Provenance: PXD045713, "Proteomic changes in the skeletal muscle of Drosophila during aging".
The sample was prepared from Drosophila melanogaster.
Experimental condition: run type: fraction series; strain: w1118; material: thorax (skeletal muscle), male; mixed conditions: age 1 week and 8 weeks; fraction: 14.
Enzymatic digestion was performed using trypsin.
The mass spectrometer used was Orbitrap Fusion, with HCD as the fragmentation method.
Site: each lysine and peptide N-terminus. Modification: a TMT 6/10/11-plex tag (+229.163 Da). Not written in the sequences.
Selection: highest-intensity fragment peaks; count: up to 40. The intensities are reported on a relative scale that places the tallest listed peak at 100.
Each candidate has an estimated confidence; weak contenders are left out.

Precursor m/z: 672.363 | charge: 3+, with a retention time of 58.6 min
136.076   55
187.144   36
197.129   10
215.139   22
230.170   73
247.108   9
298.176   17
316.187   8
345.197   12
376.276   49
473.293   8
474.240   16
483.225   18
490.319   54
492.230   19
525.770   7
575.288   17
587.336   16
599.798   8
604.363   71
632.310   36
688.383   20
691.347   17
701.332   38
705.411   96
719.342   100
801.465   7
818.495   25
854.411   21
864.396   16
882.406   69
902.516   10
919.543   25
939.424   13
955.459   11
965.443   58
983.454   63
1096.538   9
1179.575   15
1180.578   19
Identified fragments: {"y1 +K": 376.276, "y2 +N": 490.319, "y3 +N": 604.363, "y4 +T": 705.411, "y5 +L": 818.495, "y6 +T": 919.543, "b1 +D": 345.197, "b2 +E": 474.240, "b3 +T": 575.288, "b4 +G": 632.310, "b5 +S": 719.342, "b6 +Y": 882.406, "b7 +T": 983.454, "b8 +I": 1096.538, "y2-NH3": 473.293, "y3-NH3": 587.336, "y4-NH3": 688.383, "y5-NH3": 801.465, "y6-NH3": 902.516, "b5-H2O": 701.332, "b6-H2O": 864.396, "b7-H2O": 965.443, "b9-H2O": 1179.575, "a5": 691.347, "a6": 854.411, "a7": 955.459, "internal TI-CO": 187.144, "internal TI-H2O": 197.129, "internal TI": 215.139, "internal TIT-H2O": 298.176, "internal TIT": 316.187, "imm Y": 136.076, "cleaved tag": 230.170, "b9-H2O iso1": 1180.578}
ID: DETGSYTITLTNNK - 99%
Modified residues: only the fixed ones
Elemental formula: C81[13C]8H145N19[15N]2O31
Calculated mass: 2014.0624 Da
Matched intensity: 94%
Backbone bonds with an ion: 13 of 13
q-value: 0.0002
Protein match: Bent, isoform F (bt, D1YSG0)
Location: 6922-6935
Organism: Drosophila melanogaster
Measured neutral mass: 2014.067 Da
Order not shown by the fragments: none